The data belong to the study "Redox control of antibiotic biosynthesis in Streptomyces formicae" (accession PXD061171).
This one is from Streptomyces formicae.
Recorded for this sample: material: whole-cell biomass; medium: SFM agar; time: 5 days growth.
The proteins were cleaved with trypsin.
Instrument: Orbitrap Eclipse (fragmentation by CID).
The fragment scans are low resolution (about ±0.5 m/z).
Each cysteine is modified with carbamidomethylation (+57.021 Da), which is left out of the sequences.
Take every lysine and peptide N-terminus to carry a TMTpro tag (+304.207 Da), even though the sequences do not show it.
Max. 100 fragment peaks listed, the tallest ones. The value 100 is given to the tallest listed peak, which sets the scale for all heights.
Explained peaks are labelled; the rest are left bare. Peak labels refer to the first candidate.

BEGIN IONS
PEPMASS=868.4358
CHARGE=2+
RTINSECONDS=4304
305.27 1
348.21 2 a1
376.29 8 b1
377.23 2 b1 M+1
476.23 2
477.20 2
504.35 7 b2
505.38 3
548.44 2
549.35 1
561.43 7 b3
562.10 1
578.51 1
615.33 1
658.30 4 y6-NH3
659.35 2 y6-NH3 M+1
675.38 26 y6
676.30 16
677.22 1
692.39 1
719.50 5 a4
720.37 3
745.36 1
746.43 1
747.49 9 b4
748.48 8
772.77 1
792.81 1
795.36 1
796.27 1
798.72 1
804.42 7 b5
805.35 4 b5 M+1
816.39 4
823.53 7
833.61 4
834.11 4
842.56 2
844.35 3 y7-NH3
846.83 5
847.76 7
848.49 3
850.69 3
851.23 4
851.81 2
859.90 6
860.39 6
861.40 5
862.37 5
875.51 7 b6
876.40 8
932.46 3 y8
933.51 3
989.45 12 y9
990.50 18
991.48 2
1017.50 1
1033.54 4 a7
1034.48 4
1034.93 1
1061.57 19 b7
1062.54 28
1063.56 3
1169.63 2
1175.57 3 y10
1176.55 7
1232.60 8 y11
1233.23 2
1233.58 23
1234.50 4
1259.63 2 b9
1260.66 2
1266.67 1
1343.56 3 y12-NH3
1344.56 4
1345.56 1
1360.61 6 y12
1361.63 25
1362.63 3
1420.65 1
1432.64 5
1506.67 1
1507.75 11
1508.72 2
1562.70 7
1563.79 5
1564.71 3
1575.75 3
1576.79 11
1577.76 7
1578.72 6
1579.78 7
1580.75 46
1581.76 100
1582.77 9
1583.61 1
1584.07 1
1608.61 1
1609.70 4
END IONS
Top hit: AQGWGAWPTCAAR
ID confidence: 99%
Modified residues: only the fixed ones
Chemical formula: C71[13C]7H115N21[15N]2O20S
Calculated mass: 1734.8585 Da
Bonds covered: 8 of 12
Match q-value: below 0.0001
Protein: Peptidoglycan-binding protein (KY5_1652c, A0A291Q4H4)
Location: 101-113
Taxon: Streptomyces formicae
Residues the ladder does not order: P8-T9, C10-R13